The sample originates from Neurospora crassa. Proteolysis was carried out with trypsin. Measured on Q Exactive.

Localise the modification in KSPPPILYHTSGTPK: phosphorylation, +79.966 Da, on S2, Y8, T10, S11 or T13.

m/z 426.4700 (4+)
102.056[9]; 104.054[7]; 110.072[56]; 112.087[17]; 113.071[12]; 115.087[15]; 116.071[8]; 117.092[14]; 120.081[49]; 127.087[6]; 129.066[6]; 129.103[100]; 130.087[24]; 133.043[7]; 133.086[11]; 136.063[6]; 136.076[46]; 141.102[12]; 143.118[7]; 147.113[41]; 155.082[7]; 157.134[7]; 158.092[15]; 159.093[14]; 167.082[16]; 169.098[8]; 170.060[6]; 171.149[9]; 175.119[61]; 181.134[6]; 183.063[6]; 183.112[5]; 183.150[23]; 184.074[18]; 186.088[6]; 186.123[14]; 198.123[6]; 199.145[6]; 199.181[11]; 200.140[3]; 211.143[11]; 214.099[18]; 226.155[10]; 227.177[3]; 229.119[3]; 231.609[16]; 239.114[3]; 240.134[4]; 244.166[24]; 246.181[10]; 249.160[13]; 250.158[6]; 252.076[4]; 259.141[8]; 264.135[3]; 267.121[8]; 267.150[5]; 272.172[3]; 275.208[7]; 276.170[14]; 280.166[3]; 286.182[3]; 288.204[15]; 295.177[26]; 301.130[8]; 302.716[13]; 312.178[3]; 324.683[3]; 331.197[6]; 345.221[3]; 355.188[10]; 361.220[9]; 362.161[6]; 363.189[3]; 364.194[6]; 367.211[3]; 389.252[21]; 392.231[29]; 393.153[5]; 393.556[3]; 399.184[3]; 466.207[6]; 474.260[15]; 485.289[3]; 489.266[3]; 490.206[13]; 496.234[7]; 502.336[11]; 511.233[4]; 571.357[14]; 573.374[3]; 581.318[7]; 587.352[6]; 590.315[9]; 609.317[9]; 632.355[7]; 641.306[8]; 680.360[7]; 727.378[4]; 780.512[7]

Result: site S2, KS[Phospho]PPPILYHTSGTPK. Agreement with b3 at 393.153 and b4 at 490.206 is found for S2 but not for Y8. y7^2 at 364.194, b4 at 490.206 and y6 at 590.315 can be matched with the modification on S2, but not with it on T10. The site that agrees with y7^2 at 364.194, b4 at 490.206 and y6 at 590.315 is S2 and not S11.

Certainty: probable, 95%
Marked peaks:
y1	147.113
y2	244.166
y5	489.266
y6	590.315
y7	727.378
y7^2	364.194
b3	393.153
b4	490.206
y1-H2O	129.103
y1-NH3	130.087
y2-H2O	226.155
y7-H2O^2	355.188
b2-H3PO4	198.123
b3-H3PO4	295.177
b4-H3PO4	392.231
Imm-H	110.072
Imm-Y	136.076